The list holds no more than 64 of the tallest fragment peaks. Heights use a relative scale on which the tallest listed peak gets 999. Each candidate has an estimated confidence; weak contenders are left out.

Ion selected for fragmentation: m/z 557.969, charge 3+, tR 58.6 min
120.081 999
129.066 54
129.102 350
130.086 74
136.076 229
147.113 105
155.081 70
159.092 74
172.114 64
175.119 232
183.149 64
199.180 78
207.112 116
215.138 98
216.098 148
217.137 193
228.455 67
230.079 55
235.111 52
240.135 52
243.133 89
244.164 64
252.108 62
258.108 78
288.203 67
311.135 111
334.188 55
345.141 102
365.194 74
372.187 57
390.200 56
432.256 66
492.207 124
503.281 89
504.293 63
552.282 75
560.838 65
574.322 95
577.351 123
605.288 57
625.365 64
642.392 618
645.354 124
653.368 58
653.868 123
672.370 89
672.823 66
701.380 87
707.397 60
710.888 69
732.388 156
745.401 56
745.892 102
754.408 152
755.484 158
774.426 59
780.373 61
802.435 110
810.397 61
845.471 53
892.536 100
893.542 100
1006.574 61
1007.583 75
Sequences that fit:
* QAQLEKELSAALQDK, probable, 90%
PTMs: none
Chemical formula: C71H122N20O26
Calculated monoisotopic mass: 1670.8839 Da
Protein match: Nuclear mitotic apparatus protein 1 (NUMA1, Q14980)
Protein's organism: Homo sapiens
Observed mass: 1670.885 Da
Fragment ions: 129.102 y1-H2O | 130.086 y1-NH3 | 147.113 y1 | 311.135 b3-NH3 | 372.187 y3-H2O | 390.200 y3 | 503.281 y4 | 552.282 b5-H2O | 574.322 y5 | 645.354 y6 | 732.388 y7 | 810.397 b7-NH3 | 845.471 y8
Probable second peptide in the scan: FSQELLSNGELNHLPLKER (4+, m/z 556.80): 175.119 y1 | 432.256 y3 | 492.207 b4 | 642.392 y5 | 892.536 y7 | 1006.574 y8

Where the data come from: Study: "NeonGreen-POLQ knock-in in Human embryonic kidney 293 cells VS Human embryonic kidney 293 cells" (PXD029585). Species sampled: Homo sapiens. Protease for the digest: trypsin. The fragmentation method was HCD, and the measurements were made on Orbitrap Exploris 480.